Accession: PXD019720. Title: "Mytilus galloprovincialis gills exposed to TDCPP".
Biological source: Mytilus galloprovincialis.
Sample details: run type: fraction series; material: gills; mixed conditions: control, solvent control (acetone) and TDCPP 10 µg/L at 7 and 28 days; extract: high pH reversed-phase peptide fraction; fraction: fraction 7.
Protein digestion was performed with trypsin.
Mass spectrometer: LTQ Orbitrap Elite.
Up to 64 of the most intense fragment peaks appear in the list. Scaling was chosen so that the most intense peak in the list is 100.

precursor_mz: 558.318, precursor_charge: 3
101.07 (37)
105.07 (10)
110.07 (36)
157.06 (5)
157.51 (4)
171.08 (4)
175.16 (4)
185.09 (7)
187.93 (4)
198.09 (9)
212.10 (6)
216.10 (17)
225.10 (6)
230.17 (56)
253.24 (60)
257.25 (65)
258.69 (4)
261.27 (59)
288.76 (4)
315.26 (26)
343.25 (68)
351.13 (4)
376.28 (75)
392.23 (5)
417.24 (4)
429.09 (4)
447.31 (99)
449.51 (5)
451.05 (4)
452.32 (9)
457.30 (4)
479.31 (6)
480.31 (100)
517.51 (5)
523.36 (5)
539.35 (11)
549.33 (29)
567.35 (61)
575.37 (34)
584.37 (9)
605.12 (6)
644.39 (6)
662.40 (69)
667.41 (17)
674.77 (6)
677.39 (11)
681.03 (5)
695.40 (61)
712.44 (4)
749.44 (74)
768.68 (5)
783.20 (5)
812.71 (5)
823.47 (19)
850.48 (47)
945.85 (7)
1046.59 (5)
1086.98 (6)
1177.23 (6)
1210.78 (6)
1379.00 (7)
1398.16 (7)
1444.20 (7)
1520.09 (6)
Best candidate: [TMT6plex]-IHSQQTSSQAK[TMT6plex]
Estimated probability: 99%
PTMs: a TMT 6/10/11-plex tag on the N-terminus and a TMT 6/10/11-plex tag on K11 | Explained intensity: 72% | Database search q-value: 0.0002 | Protein match: Uncharacterized protein (MGAL_10B006584, A0A8B6BZ76) | Species: Mytilus galloprovincialis | Measured neutral mass: 1671.932 Da
What each peak is: 376.28 -> y1 +K[TMT6plex], 447.31 -> y2 +A, 575.37 -> y3 +Q, 662.40 -> y4 +S, 749.44 -> y5 +S, 850.48 -> y6 +T, 343.25 -> b1 +[TMT6plex]-I, 480.31 -> b2 +H, 567.35 -> b3 +S, 695.40 -> b4 +Q, 823.47 -> b5 +Q, 644.39 -> y4-H2O, 417.24 -> y6-NH3++, 549.33 -> b3-H2O, 677.39 -> b4-H2O, 315.26 -> a1, 452.32 -> a2, 539.35 -> a3, 667.41 -> a4, 198.09 -> SQ-H2O internal, 216.10 -> SQ internal, 225.10 -> HS internal, 101.07 -> imm(Q), 110.07 -> imm(H), 230.17 -> cleaved tag